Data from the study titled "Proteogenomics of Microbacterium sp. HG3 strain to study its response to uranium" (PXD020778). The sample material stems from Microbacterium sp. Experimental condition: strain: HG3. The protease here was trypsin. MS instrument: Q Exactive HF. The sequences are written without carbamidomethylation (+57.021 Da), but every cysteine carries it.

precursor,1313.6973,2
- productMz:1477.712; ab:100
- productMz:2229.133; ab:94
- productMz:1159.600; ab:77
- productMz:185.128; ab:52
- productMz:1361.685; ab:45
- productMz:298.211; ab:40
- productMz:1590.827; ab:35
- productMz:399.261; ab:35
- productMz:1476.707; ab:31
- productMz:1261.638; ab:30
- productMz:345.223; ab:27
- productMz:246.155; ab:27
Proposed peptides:
- ALLTPEGLELLDTTGPIESTTEVAR (prob. 90%)
Modified residues: none; Precursor error: +2.0 ppm; Explained intensity: 56%; Residues whose order the peaks leave open: A1-L2, P5-L11, G15-E22, A24-R25
Fragment annotation: 246.155 [y2] | 345.223 [y3] | 1159.600 [y11] | 1361.685 [y13] | 1476.707 [y14] | 185.128 [b2] | 298.211 [b3] | 399.261 [b4]